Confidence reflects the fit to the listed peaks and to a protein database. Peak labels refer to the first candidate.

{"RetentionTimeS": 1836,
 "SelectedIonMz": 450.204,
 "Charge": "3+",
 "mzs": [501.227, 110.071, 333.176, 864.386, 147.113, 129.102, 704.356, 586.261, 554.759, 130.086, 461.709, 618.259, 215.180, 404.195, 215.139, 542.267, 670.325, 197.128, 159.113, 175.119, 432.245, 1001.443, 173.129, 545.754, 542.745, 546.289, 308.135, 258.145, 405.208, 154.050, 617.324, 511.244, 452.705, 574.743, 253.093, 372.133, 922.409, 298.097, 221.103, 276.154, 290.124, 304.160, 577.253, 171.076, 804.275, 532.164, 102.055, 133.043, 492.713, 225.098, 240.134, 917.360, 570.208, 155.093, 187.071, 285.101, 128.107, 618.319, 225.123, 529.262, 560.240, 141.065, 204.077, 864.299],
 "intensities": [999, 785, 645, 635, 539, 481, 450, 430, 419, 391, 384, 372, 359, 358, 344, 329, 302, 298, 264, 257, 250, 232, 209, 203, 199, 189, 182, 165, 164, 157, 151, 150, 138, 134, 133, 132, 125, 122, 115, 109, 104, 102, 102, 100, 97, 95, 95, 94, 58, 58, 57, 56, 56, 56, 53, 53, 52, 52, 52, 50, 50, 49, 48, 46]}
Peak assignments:
m/z 147.113: y1
m/z 276.154: y2
m/z 333.176: y3
m/z 432.245: y4
m/z 546.289: y5
m/z 617.324: y6
m/z 704.356: y7
m/z 864.386: y8
m/z 1001.443: y9
m/z 501.227: y9(2+)
m/z 574.743: y10(2+)
m/z 618.259: y11(2+)
m/z 917.360: b8
m/z 129.102: y1-H2O
m/z 130.086: y1-NH3
m/z 258.145: y2-H2O
m/z 529.262: y5-NH3
m/z 492.713: y9-NH3(2+)
m/z 542.745: y10-CH4SO(2+)
m/z 586.261: y11-CH4SO(2+)
m/z 173.129: a2
m/z 187.071: internal GE
m/z 285.101: internal M(+15.99)H
m/z 298.097: internal HC(+57.02)
m/z 372.133: internal SM(+15.99)H
m/z 532.164: internal SM(+15.99)HC(+57.02)
m/z 102.055: E immonium
m/z 110.071: H immonium
m/z 133.043: C(cam) immonium
Suggested sequence: LSM(+15.99)HC(+57.02)SANVGEK
Posterior probability: 99%
Next best: none found
Modifications: oxidation on M3 and carbamidomethylation on C5; Theoretical neutral mass: 1347.5911 Da; Share of listed intensity explained: 59%; Bond coverage: 11 of 11; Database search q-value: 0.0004

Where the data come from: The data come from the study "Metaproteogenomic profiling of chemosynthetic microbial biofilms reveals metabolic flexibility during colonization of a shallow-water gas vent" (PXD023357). The sample: organism: microbial mat metagenome (Epsilon- and Gammaproteobacteria); material: filamentous microbial biofilm; setting: shallow-water marine gas vent, about 3 m depth; extract: total protein, Laemmli buffer and urea, in-gel trypsin digest; method: label-free nanoLC-MS/MS, C18, Q Exactive HF, data-dependent acquisition. Digestion enzyme: trypsin.